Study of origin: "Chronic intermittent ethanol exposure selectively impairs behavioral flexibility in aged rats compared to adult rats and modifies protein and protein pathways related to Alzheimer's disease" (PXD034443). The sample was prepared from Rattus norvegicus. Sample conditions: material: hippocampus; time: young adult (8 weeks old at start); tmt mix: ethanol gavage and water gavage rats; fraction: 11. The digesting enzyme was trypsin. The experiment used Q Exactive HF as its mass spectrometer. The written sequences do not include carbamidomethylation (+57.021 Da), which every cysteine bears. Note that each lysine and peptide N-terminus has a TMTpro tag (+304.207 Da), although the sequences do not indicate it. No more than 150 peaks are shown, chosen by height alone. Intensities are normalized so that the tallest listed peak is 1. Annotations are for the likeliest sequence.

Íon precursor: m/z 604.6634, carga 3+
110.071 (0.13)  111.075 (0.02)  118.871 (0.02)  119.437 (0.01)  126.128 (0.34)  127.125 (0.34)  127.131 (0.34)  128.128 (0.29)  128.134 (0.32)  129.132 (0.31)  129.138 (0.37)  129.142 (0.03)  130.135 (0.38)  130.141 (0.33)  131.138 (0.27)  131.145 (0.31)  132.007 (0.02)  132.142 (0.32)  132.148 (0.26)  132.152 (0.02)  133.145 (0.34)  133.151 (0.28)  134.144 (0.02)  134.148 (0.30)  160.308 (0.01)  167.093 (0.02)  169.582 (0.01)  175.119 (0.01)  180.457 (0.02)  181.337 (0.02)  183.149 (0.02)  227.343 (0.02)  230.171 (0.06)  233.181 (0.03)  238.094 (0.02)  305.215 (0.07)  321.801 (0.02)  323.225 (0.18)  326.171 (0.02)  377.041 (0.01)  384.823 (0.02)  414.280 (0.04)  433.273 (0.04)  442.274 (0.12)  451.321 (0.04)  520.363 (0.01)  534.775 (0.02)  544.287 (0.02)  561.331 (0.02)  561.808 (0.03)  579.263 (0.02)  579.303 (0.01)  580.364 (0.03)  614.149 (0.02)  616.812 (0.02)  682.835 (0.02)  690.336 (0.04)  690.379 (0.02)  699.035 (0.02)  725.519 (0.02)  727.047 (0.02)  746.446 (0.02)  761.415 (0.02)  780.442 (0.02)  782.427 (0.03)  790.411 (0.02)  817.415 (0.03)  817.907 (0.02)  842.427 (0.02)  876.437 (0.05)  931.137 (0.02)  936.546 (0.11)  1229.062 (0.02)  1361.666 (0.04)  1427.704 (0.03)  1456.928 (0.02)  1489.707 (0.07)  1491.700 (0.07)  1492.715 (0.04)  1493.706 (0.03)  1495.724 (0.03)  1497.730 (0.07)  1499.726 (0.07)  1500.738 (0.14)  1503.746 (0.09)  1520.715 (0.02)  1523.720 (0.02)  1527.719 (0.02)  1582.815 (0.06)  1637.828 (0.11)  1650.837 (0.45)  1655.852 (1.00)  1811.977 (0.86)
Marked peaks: 451.321 -> y1 +K, 580.364 -> y2 +E, 780.442 -> y4 +AE, 936.546 -> y5 +R, 561.808 -> y7^2 +AD, 433.273 -> b1 +Q, 561.331 -> b2 +Q, 690.379 -> b3 +E, 761.415 -> b4 +A, 876.437 -> b5 +D, 616.812 -> b8^2 +RAE, 1361.666 -> b9 +E, 1811.977 -> prec, 305.215 -> tag ion, 126.128 -> tag reporter, 127.125 -> tag reporter, 127.131 -> tag reporter, 128.128 -> tag reporter, 128.134 -> tag reporter, 129.132 -> tag reporter, 129.138 -> tag reporter, 129.142 -> tag reporter, 130.135 -> tag reporter, 130.141 -> tag reporter, 131.138 -> tag reporter, 131.145 -> tag reporter, 132.142 -> tag reporter, 132.148 -> tag reporter, 132.152 -> tag reporter, 133.145 -> tag reporter, 133.151 -> tag reporter, 134.144 -> tag reporter, 134.148 -> tag reporter
Proposed sequence: QQEADRAEEK (confidence 90%)
Modified residues: only the fixed ones | Precursor error: +0.7 ppm | Explained intensity: 65% | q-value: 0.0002 | From protein: Sphingomyelin phosphodiesterase 2 (Smpd2, Q9ET64) | Location: 413-422 | Protein's organism: Rattus norvegicus | Residues the ladder does not order: A7-E8